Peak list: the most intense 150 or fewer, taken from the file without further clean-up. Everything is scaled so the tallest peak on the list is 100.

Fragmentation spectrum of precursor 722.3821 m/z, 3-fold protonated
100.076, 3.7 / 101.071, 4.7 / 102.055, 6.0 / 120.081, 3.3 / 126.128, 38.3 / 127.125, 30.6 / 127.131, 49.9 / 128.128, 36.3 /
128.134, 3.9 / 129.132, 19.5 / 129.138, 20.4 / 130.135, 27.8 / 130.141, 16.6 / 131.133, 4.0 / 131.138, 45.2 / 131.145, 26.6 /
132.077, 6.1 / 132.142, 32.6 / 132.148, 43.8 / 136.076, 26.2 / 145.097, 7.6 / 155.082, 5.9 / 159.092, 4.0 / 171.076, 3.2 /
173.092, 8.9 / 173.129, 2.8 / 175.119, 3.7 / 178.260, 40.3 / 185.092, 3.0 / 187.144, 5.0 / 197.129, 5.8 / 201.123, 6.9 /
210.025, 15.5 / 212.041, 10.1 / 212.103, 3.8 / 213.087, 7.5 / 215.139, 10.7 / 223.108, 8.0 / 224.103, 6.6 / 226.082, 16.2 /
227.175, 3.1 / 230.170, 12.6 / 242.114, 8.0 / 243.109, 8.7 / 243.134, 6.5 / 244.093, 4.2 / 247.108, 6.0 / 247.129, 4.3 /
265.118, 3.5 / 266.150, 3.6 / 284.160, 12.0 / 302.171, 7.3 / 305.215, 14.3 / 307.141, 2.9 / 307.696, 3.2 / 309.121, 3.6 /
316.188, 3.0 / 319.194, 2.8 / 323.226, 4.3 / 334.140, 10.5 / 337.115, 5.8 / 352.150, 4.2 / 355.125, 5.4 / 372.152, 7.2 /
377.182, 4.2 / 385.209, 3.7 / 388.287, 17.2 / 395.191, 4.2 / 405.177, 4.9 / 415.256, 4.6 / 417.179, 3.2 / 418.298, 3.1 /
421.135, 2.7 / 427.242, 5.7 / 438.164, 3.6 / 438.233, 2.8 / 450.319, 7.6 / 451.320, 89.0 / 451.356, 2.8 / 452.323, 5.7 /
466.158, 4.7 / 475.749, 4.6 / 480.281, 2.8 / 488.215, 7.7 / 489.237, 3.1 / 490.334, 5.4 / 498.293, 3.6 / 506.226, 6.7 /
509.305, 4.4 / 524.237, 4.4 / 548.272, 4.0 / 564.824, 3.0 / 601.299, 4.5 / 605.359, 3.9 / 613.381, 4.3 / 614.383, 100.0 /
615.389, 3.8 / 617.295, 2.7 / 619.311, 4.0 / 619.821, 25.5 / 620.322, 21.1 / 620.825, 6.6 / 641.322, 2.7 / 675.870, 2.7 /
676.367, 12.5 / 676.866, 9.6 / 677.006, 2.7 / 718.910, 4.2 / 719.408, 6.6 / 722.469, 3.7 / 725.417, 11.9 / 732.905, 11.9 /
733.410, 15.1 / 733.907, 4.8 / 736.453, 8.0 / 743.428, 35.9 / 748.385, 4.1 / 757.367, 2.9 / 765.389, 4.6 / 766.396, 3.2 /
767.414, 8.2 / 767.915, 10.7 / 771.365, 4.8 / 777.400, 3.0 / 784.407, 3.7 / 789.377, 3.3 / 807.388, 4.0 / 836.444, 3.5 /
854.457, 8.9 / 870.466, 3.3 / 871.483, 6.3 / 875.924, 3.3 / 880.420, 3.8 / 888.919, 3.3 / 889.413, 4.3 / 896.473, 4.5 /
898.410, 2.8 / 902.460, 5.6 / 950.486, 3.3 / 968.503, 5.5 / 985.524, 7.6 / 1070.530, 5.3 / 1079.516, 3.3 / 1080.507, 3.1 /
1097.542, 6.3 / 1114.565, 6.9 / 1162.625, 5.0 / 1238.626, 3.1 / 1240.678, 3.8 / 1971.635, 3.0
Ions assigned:
101.071	Q immonium
102.055	E immonium
126.128	reporter ion
127.125	reporter ion
127.131	reporter ion
128.128	reporter ion
128.134	reporter ion
129.132	reporter ion
129.138	reporter ion
130.135	reporter ion
130.141	reporter ion
131.133	reporter ion
131.138	reporter ion
131.145	reporter ion
132.142	reporter ion
132.148	reporter ion
136.076	Y immonium
145.097	a2
155.082	b2-H2O
173.092	b2
242.114	b3-H2O
284.160	int(ITS-H2O)
302.171	int(ITS)
305.215	tag ion
307.696	y2^2
316.188	int(TIT)
334.140	int(TSY-H2O)
352.150	int(TSY)
372.152	int(ENQ)
405.177	b4-H2O
415.256	int(ITSL)
427.242	y4-H2O^2
451.320	y1
452.323	y1 13C
506.226	b5-H2O
524.237	b5
614.383	y2
615.389	y2 13C
619.311	b6-H2O
725.417	y3-H2O
743.428	y3
807.388	b8-H2O
854.457	y4-NH3
871.483	y4
968.503	y5-NH3
985.524	y5
1097.542	y6-NH3
1114.565	y6
Peptide: ATSYTITSLIENQEYK[TMTpro] - 99%
PTMs: a TMTpro tag on K16
Precursor error: +0.9 ppm
Bond coverage: 8 of 15
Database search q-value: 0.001
Source protein: Titin (Ttn, A2ASS6)
Protein positions: 23602-23617
Species: Mus musculus
Order taken from the database: A1-T2, S3-T5, I6-I10

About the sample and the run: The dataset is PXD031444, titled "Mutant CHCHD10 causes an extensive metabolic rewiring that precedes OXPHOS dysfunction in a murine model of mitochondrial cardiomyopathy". Material from Mus musculus was analysed. The sample: material: heart. enzyme=trypsin. Fragmentation by HCD; spectra measured on Orbitrap Fusion Lumos.